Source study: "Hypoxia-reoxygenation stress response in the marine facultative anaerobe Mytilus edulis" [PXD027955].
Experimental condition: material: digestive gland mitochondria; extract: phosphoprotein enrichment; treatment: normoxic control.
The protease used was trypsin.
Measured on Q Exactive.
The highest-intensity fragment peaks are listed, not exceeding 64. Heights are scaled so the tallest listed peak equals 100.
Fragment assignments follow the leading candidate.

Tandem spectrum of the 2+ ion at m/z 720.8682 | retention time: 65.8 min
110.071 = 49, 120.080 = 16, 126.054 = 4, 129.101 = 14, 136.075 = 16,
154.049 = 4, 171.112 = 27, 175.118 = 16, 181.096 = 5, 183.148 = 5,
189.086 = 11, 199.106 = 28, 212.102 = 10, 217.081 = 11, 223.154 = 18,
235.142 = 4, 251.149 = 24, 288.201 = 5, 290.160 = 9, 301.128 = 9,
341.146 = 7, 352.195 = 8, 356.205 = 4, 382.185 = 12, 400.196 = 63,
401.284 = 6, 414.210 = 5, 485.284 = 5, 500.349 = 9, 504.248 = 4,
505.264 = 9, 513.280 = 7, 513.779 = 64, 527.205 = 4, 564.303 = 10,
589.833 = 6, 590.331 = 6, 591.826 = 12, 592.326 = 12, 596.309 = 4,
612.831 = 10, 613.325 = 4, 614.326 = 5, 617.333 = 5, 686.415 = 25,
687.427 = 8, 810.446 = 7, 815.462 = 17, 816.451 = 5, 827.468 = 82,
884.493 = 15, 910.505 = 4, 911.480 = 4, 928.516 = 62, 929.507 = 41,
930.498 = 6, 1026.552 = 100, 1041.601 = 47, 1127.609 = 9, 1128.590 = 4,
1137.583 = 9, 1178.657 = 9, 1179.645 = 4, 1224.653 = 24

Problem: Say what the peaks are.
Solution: 175.118 (y1); 189.086 (a2); 217.081 (b2); 288.201 (y2); 341.146 (PNE internal); 401.284 (y3); 500.349 (y4); 505.264 (y9-NH3^2); 513.779 (y9^2); 527.205 (PNEGE internal); 564.303 (y10^2); 612.831 (y11^2); 686.415 (y6); 815.462 (y7); 911.480 (y8-H2O); 929.507 (y8); 1026.552 (y9); 1127.609 (y10); 1224.653 (y11)

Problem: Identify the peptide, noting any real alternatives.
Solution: SEPTPNEGEVLIR
Conf.: 99%
Likely also present: VYHLTPLLTNNR, charge 2, m/z 720.90; its peaks: 400.196 (b3); 504.248 (y4); 513.280 (b4); 614.326 (b5); 617.333 (y5); 827.468 (y7); 928.516 (y8); 1041.601 (y9); 1178.657 (y10)